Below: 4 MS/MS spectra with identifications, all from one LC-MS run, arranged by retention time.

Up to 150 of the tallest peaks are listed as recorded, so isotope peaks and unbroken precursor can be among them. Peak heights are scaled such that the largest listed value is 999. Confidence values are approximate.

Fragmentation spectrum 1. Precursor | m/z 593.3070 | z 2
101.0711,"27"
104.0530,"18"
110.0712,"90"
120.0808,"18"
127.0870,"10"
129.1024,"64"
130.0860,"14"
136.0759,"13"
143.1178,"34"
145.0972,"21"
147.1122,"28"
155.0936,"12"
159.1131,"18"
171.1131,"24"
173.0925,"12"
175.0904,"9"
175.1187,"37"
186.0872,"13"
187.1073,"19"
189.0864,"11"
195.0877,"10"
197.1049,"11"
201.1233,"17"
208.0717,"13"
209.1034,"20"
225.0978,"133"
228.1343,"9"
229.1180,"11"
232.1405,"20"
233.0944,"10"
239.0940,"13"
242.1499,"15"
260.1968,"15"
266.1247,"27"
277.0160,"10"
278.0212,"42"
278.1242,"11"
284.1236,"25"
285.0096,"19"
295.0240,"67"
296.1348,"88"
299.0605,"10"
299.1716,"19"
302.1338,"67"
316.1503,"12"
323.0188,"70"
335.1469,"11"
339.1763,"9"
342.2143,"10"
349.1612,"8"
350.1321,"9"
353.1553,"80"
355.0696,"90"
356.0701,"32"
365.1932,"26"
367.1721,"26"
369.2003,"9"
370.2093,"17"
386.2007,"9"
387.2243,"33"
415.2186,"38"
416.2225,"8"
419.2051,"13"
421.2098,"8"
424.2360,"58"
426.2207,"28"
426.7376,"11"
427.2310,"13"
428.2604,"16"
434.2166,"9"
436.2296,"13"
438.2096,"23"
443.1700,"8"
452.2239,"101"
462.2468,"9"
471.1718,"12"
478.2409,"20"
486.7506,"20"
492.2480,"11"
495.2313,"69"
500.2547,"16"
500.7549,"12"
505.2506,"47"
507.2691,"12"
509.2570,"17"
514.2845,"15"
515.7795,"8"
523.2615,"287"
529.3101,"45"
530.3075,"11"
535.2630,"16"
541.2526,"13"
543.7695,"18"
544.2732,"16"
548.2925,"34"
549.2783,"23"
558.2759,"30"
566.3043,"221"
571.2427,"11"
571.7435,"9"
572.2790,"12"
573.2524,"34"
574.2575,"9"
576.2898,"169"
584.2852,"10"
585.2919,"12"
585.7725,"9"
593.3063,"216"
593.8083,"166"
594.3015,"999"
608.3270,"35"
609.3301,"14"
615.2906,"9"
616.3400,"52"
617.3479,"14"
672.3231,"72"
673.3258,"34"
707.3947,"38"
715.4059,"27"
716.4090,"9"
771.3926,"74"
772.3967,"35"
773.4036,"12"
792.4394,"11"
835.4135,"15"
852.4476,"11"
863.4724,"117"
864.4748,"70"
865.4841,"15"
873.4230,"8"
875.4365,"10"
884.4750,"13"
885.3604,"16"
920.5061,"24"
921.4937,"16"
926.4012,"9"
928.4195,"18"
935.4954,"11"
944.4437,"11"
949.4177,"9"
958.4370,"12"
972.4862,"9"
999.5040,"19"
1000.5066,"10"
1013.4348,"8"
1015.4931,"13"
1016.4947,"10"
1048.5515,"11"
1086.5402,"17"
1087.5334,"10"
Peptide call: VSDIVVM[Oxidation]GHGR
Assignment confidence: secure
Peak assignments:
y1 175.1187
y2 232.1405
y3 369.2003
y4 426.2207
y5 573.2524
y6 672.3231
y7 771.3926
y7²⁺ 386.2007
y8 884.4750
y9 999.5040
y9²⁺ 500.2547
y10 1086.5402
y10²⁺ 543.7695
b2 187.1073
b3 302.1338
b4 415.2186
b5 514.2845
y5-CH4SO 509.2570
y6-CH4SO 608.3270
y7-CH4SO 707.3947
y10-NH3²⁺ 535.2630
b3-H2O 284.1236
a2 159.1131
a4 387.2243
precursor²⁺ 593.3063
immonium M 104.0530
immonium H 110.0712
b4 iso1 416.2225
y9²⁺ iso1 500.7549
y10²⁺ iso1 544.2732
y5 iso1 574.2575
precursor²⁺ iso1 593.8083
y6-CH4SO iso1 609.3301
y6 iso1 673.3258
y7 iso1 772.3967
y7 iso2 773.4036
y9 iso1 1000.5066

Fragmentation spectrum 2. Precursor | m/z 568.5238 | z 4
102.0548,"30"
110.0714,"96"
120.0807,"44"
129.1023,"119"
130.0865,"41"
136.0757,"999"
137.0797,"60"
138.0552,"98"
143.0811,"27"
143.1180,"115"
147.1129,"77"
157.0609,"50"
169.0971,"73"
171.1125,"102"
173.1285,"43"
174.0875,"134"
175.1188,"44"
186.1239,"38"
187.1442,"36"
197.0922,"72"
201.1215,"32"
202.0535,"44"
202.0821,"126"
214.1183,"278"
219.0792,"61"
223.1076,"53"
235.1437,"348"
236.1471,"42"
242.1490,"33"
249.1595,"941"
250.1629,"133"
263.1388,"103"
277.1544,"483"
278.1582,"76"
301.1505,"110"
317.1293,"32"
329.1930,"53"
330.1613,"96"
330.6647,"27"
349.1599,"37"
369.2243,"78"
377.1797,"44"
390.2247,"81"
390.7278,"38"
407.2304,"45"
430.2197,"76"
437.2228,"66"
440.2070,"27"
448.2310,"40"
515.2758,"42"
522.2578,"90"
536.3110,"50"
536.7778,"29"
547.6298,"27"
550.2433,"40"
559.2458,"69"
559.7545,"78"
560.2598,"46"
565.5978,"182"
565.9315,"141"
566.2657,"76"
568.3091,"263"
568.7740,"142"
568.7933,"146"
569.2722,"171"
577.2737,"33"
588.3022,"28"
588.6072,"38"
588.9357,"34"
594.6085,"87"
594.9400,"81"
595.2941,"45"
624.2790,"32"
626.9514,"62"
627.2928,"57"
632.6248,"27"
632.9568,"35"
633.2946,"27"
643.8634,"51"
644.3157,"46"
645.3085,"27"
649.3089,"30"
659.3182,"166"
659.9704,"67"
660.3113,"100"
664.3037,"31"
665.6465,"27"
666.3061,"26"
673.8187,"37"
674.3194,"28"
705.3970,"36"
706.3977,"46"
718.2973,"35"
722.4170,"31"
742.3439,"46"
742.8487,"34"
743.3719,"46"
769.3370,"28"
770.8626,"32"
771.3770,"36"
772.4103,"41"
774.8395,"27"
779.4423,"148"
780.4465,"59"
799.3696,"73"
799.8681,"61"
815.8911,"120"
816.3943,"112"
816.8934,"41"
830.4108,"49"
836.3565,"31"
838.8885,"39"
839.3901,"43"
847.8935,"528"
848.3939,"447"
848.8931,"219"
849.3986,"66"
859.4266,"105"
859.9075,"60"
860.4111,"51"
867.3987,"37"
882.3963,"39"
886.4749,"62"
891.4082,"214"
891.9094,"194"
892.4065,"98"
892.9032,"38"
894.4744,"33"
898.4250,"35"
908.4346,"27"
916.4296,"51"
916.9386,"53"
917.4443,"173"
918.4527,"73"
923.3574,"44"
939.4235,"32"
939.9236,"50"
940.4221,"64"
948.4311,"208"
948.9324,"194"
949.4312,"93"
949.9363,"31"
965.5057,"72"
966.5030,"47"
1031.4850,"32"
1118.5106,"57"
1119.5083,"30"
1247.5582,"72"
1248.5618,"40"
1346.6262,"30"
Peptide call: IYVNSPGGHVESGDSIHDM[Oxidation]IK
Assignment confidence: secure
Peak assignments:
y1 147.1129
y3 407.2304
y4 522.2578
y5 659.3182
y5²⁺ 330.1613
y6 772.4103
y7 859.4266
y7²⁺ 430.2197
y9 1031.4850
y10 1118.5106
y10²⁺ 559.7545
y11 1247.5582
y11²⁺ 624.2790
y12 1346.6262
y12²⁺ 673.8187
y13²⁺ 742.3439
y14²⁺ 770.8626
y15²⁺ 799.3696
y16²⁺ 847.8935
y16³⁺ 565.5978
y17²⁺ 891.4082
y17³⁺ 594.6085
y18²⁺ 948.4311
y18³⁺ 632.6248
y19³⁺ 665.6465
b2 277.1544
b13²⁺ 649.3089
y1-H2O 129.1023
y1-NH3 130.0865
y16-CH4SO²⁺ 815.8911
y16-H2O²⁺ 838.8885
y17-H2O²⁺ 882.3963
y18-CH4SO²⁺ 916.4296
y18-H2O²⁺ 939.4235
y18-NH3²⁺ 939.9236
b9-NH3 908.4346
a2 249.1595
internal SI-CO 173.1285
internal NS-CO 174.0875
internal VN-CO 186.1239
internal SI 201.1215
internal NS 202.0821
internal VN 214.1183
internal YV-CO 235.1437
internal YV 263.1388
internal VNS 301.1505
internal PGGH 349.1599
internal YVN 377.1797
internal PGGHV 448.2310
internal PGGHVE 577.2737
immonium E 102.0548
immonium H 110.0714
immonium Y 136.0757
immonium Y iso1 137.0797
internal YV-CO iso1 236.1471
a2 iso1 250.1629
b2 iso1 278.1582
y5²⁺ iso1 330.6647
y10²⁺ iso1 560.2598
y16³⁺ iso1 565.9315
y16³⁺ iso2 566.2657
y17³⁺ iso1 594.9400
y18³⁺ iso1 632.9568
y18³⁺ iso2 633.2946
y12²⁺ iso1 674.3194
y13²⁺ iso1 742.8487
y15²⁺ iso1 799.8681
y16-CH4SO²⁺ iso1 816.3943
y16-CH4SO²⁺ iso2 816.8934
y16-H2O²⁺ iso1 839.3901
y16²⁺ iso1 848.3939
y16²⁺ iso2 848.8931
y16²⁺ iso3 849.3986
y17²⁺ iso1 891.9094
y17²⁺ iso2 892.4065
y17²⁺ iso3 892.9032
y18-CH4SO²⁺ iso1 916.9386
y18-NH3²⁺ iso1 940.4221
y18²⁺ iso1 948.9324
y18²⁺ iso2 949.4312
y18²⁺ iso3 949.9363
y10 iso1 1119.5083
y11 iso1 1248.5618
Probable second peptide in the scan: AVADPEALPPR (2+), giving b2 171.1125, y1 175.1188, b3 242.1490, y3 369.2243, y7 779.4423, y9 965.5057

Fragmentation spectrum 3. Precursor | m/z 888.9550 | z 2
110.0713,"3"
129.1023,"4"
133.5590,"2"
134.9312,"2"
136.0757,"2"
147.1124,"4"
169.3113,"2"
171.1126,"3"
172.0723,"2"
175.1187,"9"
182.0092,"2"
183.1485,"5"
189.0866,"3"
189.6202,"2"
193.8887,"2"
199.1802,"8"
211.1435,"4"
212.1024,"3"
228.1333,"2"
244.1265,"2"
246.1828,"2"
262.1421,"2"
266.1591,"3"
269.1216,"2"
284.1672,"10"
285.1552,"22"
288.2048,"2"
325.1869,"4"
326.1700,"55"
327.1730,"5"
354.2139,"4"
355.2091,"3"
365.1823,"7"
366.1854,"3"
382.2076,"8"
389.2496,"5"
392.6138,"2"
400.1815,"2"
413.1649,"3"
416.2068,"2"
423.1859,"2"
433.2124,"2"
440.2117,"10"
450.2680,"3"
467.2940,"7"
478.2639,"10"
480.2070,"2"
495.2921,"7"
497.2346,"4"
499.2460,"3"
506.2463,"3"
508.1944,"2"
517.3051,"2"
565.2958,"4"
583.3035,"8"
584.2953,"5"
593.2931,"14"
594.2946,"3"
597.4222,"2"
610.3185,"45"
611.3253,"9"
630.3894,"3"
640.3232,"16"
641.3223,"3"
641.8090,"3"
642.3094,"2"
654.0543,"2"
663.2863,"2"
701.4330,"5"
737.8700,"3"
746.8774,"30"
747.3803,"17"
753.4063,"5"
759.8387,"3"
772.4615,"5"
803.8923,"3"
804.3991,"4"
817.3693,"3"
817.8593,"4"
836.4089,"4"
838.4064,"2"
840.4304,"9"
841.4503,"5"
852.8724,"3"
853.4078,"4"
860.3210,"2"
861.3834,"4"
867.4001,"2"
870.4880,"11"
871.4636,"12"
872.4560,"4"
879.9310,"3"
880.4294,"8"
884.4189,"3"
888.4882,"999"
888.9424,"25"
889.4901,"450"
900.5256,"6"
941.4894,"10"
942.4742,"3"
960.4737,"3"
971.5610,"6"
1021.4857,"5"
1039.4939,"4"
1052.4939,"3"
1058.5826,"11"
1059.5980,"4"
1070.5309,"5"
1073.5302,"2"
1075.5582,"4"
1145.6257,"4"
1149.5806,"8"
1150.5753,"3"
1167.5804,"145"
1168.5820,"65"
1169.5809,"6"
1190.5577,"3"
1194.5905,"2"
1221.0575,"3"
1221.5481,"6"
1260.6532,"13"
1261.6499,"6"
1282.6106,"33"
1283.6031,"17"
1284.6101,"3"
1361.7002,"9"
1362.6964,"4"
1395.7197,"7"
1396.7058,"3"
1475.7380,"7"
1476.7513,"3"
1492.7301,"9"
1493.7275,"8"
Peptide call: LGNPLDPETSLGPMAHK
Assignment confidence: secure
Peak assignments:
y1 147.1124
y2 284.1672
y3 355.2091
y5 583.3035
y6 640.3232
y7 753.4063
y8 840.4304
y9 941.4894
y10 1070.5309
y11 1167.5804
y11²⁺ 584.2953
y12 1282.6106
y12²⁺ 641.8090
y14 1492.7301
y14²⁺ 746.8774
y15²⁺ 803.8923
b2 171.1126
b3 285.1552
b4 382.2076
b5 495.2921
b6 610.3185
b8 836.4089
b12 1194.5905
y1-H2O 129.1023
y2-H2O 266.1591
y11-H2O 1149.5806
y14-H2O²⁺ 737.8700
b4-NH3 365.1823
b5-NH3 478.2639
b6-NH3 593.2931
a4 354.2139
a5 467.2940
precursor-NH3²⁺ 880.4294
internal GN 172.0723
internal PL-CO 183.1485
internal TS 189.0866
internal PL 211.1435
internal NP 212.1024
internal GNP 269.1216
internal NPL 325.1869
internal PLD 326.1700
internal NPLD 440.2117
immonium H 110.0713
internal PLD iso1 327.1730
b4-NH3 iso1 366.1854
b6-NH3 iso1 594.2946
b6 iso1 611.3253
y6 iso1 641.3223
y12²⁺ iso1 642.3094
y14²⁺ iso1 747.3803
y15²⁺ iso1 804.3991
y11-H2O iso1 1150.5753
y11 iso1 1168.5820
y11 iso2 1169.5809
y12 iso1 1283.6031
y12 iso2 1284.6101
y14 iso1 1493.7275

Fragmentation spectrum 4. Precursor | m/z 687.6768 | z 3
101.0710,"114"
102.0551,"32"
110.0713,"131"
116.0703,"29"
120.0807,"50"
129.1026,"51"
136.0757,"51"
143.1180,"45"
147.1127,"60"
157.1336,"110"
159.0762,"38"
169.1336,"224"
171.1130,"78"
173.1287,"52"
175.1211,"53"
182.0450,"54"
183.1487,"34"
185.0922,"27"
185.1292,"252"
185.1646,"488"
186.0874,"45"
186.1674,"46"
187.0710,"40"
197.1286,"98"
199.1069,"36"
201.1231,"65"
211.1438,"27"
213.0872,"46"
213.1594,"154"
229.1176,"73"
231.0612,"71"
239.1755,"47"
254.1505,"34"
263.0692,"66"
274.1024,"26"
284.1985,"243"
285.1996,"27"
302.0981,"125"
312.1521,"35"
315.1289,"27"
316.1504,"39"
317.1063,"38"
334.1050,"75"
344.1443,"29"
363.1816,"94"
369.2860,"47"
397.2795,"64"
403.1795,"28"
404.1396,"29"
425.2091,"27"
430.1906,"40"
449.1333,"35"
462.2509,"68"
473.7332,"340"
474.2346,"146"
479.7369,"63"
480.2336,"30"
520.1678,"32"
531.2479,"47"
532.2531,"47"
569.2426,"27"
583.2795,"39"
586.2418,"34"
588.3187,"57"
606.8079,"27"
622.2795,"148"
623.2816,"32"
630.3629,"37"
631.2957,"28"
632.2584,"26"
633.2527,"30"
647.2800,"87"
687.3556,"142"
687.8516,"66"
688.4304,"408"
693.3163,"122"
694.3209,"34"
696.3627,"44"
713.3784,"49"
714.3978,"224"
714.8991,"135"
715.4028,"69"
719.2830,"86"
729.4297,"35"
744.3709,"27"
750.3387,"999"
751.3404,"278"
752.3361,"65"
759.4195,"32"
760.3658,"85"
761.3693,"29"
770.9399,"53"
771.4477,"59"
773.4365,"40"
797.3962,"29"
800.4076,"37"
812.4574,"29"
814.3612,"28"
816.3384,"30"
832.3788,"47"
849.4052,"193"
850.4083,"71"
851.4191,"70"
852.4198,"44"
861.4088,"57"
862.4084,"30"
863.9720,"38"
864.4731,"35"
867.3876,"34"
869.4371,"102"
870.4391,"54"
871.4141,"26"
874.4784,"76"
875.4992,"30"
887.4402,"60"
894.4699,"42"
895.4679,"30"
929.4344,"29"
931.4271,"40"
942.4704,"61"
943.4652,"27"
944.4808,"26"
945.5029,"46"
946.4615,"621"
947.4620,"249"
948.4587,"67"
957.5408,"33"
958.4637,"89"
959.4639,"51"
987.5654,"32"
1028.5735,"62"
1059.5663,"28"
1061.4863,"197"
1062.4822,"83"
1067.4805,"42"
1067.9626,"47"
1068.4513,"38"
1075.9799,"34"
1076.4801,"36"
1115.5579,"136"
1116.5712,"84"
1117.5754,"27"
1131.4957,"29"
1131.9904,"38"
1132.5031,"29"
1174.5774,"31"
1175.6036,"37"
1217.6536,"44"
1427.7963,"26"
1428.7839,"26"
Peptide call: IAVISNDSSIDPVGAC[Carbamidomethyl]VGMR
Assignment confidence: secure
Peak assignments:
y1 175.1211
y3 363.1816
y4 462.2509
y5 622.2795
y6 693.3163
y7 750.3387
y8 849.4052
y8²⁺ 425.2091
y9 946.4615
y9²⁺ 473.7332
y10 1061.4863
y10²⁺ 531.2479
y11 1174.5774
b2 185.1292
b3 284.1985
b4 397.2795
b7 713.3784
b8 800.4076
b9 887.4402
b11 1115.5579
y8-NH3 832.3788
y9-NH3 929.4344
b7-NH3 696.3627
b9-H2O 869.4371
a2 157.1336
a4 369.2860
internal AV-CO 143.1180
internal PV-CO 169.1336
internal AV 171.1130
internal IS-CO 173.1287
internal DP-CO 185.0922
internal VI-CO 185.1646
internal PV 197.1286
internal IS 201.1231
internal DP 213.0872
internal VI 213.1594
internal ID 229.1176
internal PVG 254.1505
internal SID 316.1504
internal DSSI 403.1795
internal SNDS 404.1396
internal ISND 430.1906
internal VI-CO iso1 186.1674
b3 iso1 285.1996
y9²⁺ iso1 474.2346
y5 iso1 623.2816
y6 iso1 694.3209
y7 iso1 751.3404
y8 iso1 850.4083
y8 iso2 851.4191
y8 iso3 852.4198
b9-H2O iso1 870.4391
y9 iso1 947.4620
y9 iso2 948.4587
y10 iso1 1062.4822
Probable second peptide in the scan: ADM[Oxidation]DALPLTEITGKPWASK (3+), giving y1 147.1127, b2 187.0710, b3 334.1050, b4 449.1333, b5 520.1678, b6 633.2527, y8 874.4784, y9 987.5654, y11 1217.6536, y13 1427.7963

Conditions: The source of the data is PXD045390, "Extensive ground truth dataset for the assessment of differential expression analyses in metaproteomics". A ground-truth metaproteomics dataset built to benchmark statistical methods for differential protein abundance. Six microbes were grown in biological quadruplicate under one or two conditions (temperature, light, medium, or closely related strains) and their peptides were mixed at defined ratios into three background matrices (mouse feces, sterile corn root, gnotobiotic mouse feces), giving 13 mixes of different complexity in quadruplicate; pure cultures were also measured. Proteins were digested with trypsin. MS instrument: Orbitrap Exploris 480 | fragmentation: HCD.